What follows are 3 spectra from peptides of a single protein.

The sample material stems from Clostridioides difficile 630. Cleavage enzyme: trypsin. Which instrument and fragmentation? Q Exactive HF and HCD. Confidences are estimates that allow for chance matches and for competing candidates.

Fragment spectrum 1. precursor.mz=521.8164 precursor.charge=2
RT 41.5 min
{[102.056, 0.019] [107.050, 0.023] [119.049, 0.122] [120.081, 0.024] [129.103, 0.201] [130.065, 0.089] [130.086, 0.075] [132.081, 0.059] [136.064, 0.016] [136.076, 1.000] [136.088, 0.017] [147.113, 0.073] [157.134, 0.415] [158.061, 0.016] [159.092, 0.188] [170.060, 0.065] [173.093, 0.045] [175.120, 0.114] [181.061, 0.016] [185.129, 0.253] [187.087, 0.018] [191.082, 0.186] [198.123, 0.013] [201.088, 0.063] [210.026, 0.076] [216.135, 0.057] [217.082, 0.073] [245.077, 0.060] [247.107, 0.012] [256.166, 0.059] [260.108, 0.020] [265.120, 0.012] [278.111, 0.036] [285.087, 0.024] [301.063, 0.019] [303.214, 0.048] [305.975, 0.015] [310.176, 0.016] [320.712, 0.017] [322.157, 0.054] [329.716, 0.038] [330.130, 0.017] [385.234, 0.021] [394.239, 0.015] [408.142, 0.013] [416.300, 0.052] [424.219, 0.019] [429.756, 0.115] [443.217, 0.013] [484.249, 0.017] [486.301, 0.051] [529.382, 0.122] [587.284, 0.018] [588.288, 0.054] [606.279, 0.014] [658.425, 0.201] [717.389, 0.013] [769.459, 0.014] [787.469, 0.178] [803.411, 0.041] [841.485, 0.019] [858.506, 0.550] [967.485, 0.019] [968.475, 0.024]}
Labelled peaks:
y1 +R: 175.120
y2 +K: 303.214
y3 +I: 416.300
y4 +L: 529.382
y5 +E: 658.425
y5^2+: 329.716
y6 +E: 787.469
y6^2+: 394.239
y7 +A: 858.506
y7^2+: 429.756
y8^2+ +L: 486.301
b2 +AL: 185.129
b3 +A: 256.166
y5-H2O^2+: 320.712
y6-H2O: 769.459
y6-H2O^2+: 385.234
y7-NH3: 841.485
a2: 157.134
int AE-CO: 173.093
int AE: 201.088
int AEE: 330.130
int LAEE: 443.217
immonium E: 102.056
Best candidate: ALAEELIKR
Est. probability: 99%

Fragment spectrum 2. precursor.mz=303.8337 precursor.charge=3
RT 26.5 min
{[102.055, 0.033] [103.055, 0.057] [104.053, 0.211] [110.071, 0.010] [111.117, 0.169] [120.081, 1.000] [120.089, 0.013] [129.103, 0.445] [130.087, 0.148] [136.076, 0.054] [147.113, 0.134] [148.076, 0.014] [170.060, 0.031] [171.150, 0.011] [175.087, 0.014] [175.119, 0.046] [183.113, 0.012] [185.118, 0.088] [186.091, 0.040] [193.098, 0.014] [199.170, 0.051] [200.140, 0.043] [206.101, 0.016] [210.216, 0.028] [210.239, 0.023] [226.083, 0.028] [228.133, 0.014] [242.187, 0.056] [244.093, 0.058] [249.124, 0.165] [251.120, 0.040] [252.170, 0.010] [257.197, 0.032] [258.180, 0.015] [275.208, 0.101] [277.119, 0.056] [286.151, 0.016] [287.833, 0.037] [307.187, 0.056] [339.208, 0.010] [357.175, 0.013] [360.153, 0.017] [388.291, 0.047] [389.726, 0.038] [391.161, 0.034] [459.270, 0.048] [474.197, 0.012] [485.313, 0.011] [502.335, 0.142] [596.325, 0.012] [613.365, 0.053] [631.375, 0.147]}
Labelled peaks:
y1 +K: 147.113
y2 +K: 275.208
y3 +L: 388.291
y4 +N: 502.335
y5 +E: 631.375
y6^2+ +F: 389.726
y1-H2O: 129.103
y1-NH3: 130.087
y2-H2O: 257.197
y2-NH3: 258.180
y4-NH3: 485.313
y5-H2O: 613.365
y5-H2O^2+: 307.187
a2: 251.120
int NL-CO: 200.140
int EN-H2O: 226.083
int NL: 228.133
int LK: 242.187
int EN: 244.093
int FE-CO: 249.124
int FE: 277.119
int ENL: 357.175
int FEN: 391.161
immonium E: 102.055
immonium M: 104.053
immonium F: 120.081
Best candidate: MFENLKK
Est. probability: 99%

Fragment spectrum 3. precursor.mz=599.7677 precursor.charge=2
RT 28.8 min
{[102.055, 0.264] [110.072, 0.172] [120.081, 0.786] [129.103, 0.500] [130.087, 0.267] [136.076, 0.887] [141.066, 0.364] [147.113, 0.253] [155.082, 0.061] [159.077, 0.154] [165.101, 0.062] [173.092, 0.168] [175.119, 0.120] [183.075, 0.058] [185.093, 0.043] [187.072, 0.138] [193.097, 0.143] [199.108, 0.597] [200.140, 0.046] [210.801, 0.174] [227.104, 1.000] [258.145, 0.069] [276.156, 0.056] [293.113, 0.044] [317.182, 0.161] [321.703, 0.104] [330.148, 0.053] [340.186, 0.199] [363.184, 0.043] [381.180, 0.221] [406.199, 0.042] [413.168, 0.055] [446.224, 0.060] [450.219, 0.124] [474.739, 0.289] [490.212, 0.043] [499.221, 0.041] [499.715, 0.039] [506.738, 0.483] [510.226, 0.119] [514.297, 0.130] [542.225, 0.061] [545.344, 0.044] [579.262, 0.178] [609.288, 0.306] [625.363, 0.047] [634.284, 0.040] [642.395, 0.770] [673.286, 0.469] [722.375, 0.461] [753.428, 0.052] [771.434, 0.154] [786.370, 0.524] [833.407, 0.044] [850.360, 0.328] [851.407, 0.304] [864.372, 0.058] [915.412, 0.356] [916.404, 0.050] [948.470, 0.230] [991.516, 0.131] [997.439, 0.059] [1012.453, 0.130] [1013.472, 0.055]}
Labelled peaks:
y1 +K: 147.113
y3 +SM[+15.9949]: 381.180
y4 +E: 510.226
y5 +Y: 673.286
y6 +I: 786.370
y7 +E: 915.412
y8^2+ +P: 506.738
b2 +AD: 187.072
b4 +PE: 413.168
y1-H2O: 129.103
y1-NH3: 130.087
y3-CH4SO: 317.182
y4-CH4SO: 446.224
y5-CH4SO: 609.288
y6-CH4SO: 722.375
y8-CH4SO: 948.470
y8-CH4SO^2+: 474.739
a2: 159.077
int PEI: 340.186
int EIY: 406.199
immonium E: 102.055
immonium Y: 136.076
Best candidate: ADPEIYESM[+15.9949]K
Est. probability: 99%

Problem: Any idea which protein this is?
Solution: Serine hydroxymethyltransferase (glyA, Q183G0).

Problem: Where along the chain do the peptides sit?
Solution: MFENLKK (1-7), ADPEIYESMK (8-17), ALAEELIKR (292-300).

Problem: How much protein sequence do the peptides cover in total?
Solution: Covered: 26 of 414 residues = 6%.